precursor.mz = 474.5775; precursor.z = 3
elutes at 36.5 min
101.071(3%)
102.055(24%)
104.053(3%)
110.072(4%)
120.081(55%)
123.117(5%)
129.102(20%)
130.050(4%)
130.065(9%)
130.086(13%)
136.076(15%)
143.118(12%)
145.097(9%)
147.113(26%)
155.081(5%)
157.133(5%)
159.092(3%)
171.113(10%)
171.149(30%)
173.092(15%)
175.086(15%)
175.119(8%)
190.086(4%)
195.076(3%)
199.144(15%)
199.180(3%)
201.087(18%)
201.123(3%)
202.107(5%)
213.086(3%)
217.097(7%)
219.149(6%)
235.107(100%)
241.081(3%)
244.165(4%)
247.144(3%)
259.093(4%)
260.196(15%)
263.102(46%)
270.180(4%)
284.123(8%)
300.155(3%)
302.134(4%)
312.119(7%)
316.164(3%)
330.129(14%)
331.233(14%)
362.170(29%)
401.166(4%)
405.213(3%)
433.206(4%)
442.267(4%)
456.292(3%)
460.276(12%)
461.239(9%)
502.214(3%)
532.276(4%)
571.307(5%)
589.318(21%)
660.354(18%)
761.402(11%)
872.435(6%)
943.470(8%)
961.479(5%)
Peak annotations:
102.06,Imm-E
120.08,Imm-F
129.10,y1-H2O+
130.09,y1-NH3+
143.12,int VA-CO
145.10,int TA-CO
147.11,y1+
155.08,int TA-H2O
171.11,int VA
171.15,int VV-CO
173.09,int TA
199.14,int VV
201.09,int AE
219.15,int FV-CO
235.11,a2+
241.08,int EE-H2O
247.14,int FV
259.09,int EE
260.20,y2+
263.10,b2+
270.18,int VVA
284.12,int AET-H2O
300.16,int VAE
302.13,int AET
312.12,int AEE-H2O
330.13,int AEE
331.23,y3+
362.17,b3+
401.17,int AEEA
442.27,y4-H2O+
460.28,y4+
461.24,b4+
532.28,b5+
571.31,y5-H2O+
589.32,y5+
660.35,y6+
761.40,y7+
872.44,y8-H2O+
943.47,y9-H2O+
961.48,y9+
Proposed sequence: DFVVAETAEEALK [99%]
PTMs: none | Theoretical neutral mass: 1420.7086 Da | Share of listed intensity explained: 84% | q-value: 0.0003 | Observed mass: 1420.711 Da

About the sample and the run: The enzyme used for digestion was trypsin. For these measurements the instrument was Q Exactive and fragmentation was done by HCD.